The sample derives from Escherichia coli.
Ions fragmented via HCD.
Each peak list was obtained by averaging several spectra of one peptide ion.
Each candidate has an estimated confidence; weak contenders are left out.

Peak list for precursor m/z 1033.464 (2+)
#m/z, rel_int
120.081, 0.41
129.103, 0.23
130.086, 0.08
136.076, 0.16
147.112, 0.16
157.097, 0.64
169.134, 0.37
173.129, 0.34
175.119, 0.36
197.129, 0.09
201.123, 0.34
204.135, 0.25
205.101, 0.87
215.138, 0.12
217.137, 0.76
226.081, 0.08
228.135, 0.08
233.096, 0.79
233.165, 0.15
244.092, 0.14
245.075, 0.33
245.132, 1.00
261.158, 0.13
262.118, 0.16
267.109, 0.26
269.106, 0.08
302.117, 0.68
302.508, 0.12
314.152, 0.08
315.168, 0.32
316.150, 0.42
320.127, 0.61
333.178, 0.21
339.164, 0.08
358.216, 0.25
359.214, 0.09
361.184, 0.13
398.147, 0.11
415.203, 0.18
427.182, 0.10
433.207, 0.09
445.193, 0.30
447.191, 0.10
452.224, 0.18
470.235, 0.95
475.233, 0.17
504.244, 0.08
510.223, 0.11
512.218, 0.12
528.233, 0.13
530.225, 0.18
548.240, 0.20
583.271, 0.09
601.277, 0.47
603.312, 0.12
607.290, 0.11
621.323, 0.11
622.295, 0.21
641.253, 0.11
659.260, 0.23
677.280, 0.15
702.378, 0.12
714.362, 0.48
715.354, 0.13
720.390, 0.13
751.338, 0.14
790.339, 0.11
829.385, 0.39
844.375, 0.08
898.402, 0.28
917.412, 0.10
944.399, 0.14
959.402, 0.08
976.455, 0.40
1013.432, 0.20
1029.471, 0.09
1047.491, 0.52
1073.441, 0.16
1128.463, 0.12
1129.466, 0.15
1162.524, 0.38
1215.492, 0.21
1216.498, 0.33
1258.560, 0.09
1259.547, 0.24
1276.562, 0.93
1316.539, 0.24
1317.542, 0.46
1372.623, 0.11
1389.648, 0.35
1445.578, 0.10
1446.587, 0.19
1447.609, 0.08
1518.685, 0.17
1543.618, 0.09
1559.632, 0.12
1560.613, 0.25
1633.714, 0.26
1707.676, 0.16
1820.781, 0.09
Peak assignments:
m/z 147.112: y1 +K
m/z 204.135: y2 +G
m/z 333.178: y3 +E
m/z 470.235: y4 +H
m/z 601.277: y5 +M
m/z 714.362: y6 +L
m/z 829.385: y7 +D
m/z 976.455: y8 +F
m/z 1047.491: y9 +A
m/z 1162.524: y10 +D
m/z 1276.562: y11 +N
m/z 1389.648: y12 +I
m/z 1518.685: y13 +E
m/z 1633.714: y14 +D
m/z 917.412: y16^2 +SL
m/z 233.096: b2 +TM
m/z 320.127: b3 +S
m/z 433.207: b4 +L
m/z 548.240: b5 +D
m/z 677.280: b6 +E
m/z 129.103: y1-18
m/z 130.086: y1-17
m/z 315.168: y3-18
m/z 316.150: y3-17
m/z 452.224: y4-18
m/z 583.271: y5-18
m/z 1029.471: y9-18
m/z 1258.560: y11-18
m/z 1259.547: y11-17
m/z 1372.623: y12-17
m/z 751.338: y13-17^2
m/z 302.117: b3-18
m/z 415.203: b4-18
m/z 530.225: b5-18
m/z 1073.441: b10-17
m/z 205.101: a2
m/z 173.129: int SL-28
m/z 201.123: int SL
m/z 217.137: int LM-28
m/z 228.135: int IN
m/z 245.075: int DE
m/z 245.132: int LM
m/z 267.109: int HE
m/z 269.106: int MH
m/z 398.147: int MHE
m/z 445.193: int SLDE
m/z 447.191: int MSLD
m/z 120.081: imm F
m/z 715.354: y6+i
Shortlist:
- TMSLDEINDAFDLMHEGK (firm, 99%)
Mods: none
Molecular formula: C87H136N22O32S2
Share of listed intensity explained: 66%
Backbone bonds with an ion: 16 of 17